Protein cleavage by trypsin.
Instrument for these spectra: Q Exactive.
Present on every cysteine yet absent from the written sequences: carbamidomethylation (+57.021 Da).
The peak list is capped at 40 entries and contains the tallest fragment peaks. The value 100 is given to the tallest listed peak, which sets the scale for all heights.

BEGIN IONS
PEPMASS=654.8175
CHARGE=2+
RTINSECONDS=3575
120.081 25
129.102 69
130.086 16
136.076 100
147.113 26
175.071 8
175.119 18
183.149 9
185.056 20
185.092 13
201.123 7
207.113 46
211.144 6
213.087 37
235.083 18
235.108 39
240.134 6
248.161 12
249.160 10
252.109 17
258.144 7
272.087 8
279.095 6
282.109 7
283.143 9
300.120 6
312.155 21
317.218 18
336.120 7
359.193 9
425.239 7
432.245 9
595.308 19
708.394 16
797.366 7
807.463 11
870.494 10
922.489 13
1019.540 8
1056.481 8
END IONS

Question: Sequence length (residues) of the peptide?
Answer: 12 amino acid residues.

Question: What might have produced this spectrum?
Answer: {"DSSPDVIYDGIK": 0.99}

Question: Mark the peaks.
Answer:
147.113 y1+ +K
317.218 y3+ +GI
432.245 y4+ +D
595.308 y5+ +Y
708.394 y6+ +I
807.463 y7+ +V
922.489 y8+ +D
1019.540 y9+ +P
129.102 y1-H2O+
130.086 y1-NH3+
185.056 b2-H2O+
272.087 b3-H2O+
175.071 a2+
282.109 internal SPD-H2O
300.120 internal SPD
312.155 internal PDV
336.120 internal YDG
425.239 internal PDVI
136.076 imm Y

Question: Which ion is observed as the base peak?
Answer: That peak, m/z 136.076, is imm Y: the immonium ion of tyrosine.

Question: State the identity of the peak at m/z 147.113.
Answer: What appears at m/z 147.113 is y1+, namely the last residue (K), charge 1+.